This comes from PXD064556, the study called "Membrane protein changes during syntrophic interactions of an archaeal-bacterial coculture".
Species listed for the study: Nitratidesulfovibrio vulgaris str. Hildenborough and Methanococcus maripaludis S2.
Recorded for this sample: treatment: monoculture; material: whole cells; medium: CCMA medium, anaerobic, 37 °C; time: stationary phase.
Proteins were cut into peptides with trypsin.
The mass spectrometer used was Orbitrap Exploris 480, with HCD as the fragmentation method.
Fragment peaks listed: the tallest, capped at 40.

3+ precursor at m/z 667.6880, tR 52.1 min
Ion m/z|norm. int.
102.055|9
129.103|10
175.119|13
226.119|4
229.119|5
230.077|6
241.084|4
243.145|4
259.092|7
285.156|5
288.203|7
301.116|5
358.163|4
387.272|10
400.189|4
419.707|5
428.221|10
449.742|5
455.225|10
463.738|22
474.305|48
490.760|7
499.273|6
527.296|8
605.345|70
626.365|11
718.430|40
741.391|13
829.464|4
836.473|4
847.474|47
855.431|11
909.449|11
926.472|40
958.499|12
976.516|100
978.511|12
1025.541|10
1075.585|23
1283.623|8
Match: NKNGLVDNAVEELMSVLR
Match probability: 99%
Mods: none | Calculated mass: 2000.0361 Da | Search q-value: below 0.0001 | Source protein: Adenylate kinase (adkA, Q6LYG0) | Taxon: Methanococcus maripaludis | Measured neutral mass: 2000.042 Da | Order not shown by the fragments: N1-K2, N3-L5
Peak labels:
  102.055 E immonium
  175.119 y1+
  226.119 b2-NH3+
  229.119 internal-VE
  230.077 internal-DN
  241.084 internal-EE-H2O
  243.145 b2+
  259.092 internal-EE
  285.156 internal-NGL
  288.203 y2+
  301.116 internal-DNA
  358.163 internal-VEE
  387.272 y3+
  419.707 b8-NH3++
  428.221 b8++
  455.225 b9-NH3++
  463.738 b9++
  474.305 y4+
  527.296 b5+
  605.345 y5+
  626.365 b6+
  718.430 y6+
  741.391 b7+
  829.464 y7-H2O+
  847.474 y7+
  855.431 b8+
  909.449 b9-NH3+
  926.472 b9+
  958.499 y8-H2O+
  976.516 y8+
  1025.541 b10+
  1075.585 y9+
  1283.623 b12+